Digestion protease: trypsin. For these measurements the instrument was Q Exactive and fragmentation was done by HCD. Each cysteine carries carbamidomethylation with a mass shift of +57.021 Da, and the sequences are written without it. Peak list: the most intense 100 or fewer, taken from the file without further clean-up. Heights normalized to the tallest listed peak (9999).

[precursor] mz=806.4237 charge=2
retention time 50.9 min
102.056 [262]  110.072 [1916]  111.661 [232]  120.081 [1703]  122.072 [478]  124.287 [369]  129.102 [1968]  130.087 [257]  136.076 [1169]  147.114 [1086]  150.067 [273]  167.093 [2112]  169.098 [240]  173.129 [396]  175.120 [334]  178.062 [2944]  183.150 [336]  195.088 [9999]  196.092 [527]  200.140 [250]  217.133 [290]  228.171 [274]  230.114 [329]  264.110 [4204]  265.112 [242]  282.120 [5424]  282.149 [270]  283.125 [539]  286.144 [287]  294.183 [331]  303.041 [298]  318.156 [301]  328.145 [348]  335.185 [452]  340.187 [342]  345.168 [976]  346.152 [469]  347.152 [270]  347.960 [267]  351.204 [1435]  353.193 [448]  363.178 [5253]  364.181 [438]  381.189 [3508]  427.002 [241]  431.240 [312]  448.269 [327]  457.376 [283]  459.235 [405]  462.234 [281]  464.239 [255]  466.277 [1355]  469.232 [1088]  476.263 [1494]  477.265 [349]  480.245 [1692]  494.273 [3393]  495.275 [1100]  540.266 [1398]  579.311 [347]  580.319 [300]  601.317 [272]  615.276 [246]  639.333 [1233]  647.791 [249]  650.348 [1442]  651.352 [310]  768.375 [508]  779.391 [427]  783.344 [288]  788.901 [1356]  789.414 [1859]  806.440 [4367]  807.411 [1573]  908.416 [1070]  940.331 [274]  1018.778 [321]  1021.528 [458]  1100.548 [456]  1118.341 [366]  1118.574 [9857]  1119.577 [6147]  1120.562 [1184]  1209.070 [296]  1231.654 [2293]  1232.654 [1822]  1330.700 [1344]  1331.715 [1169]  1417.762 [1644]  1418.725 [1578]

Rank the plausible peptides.
GHSVLPLEEAVEGFK
ID confidence: 99%
Other candidates: none

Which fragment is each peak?
102.056 → imm E
110.072 → imm H
120.081 → imm F
129.102 → y(1)-H2O
130.087 → y(1)-NH3
147.114 → y(1)
167.093 → a(2)
195.088 → b(2)
196.092 → b(2) 13C
264.110 → b(3)-H2O
265.112 → b(3)-H2O 13C
282.120 → b(3)
283.125 → b(3) 13C
294.183 → y(2)
340.187 → int. PLE
351.204 → y(3)
353.193 → a(4)
363.178 → b(4)-H2O
364.181 → b(4)-H2O 13C
381.189 → b(4)
462.234 → y(4)-H2O
466.277 → a(5)
469.232 → int. PLEE
476.263 → b(5)-H2O
477.265 → b(5)-H2O 13C
480.245 → y(4)
494.273 → b(5)
495.275 → b(5) 13C
540.266 → int. PLEEA
579.311 → y(5)
639.333 → int. PLEEAV
650.348 → y(6)
651.352 → y(6) 13C
779.391 → y(7)
1021.528 → y(9)
1100.548 → y(10)-H2O
1118.574 → y(10)
1119.577 → y(10) 13C
1231.654 → y(11)
1232.654 → y(11) 13C
1417.762 → y(13)

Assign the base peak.
m/z 195.088 is due to b(2), that is, the first 2 residues (GH), charge 1+.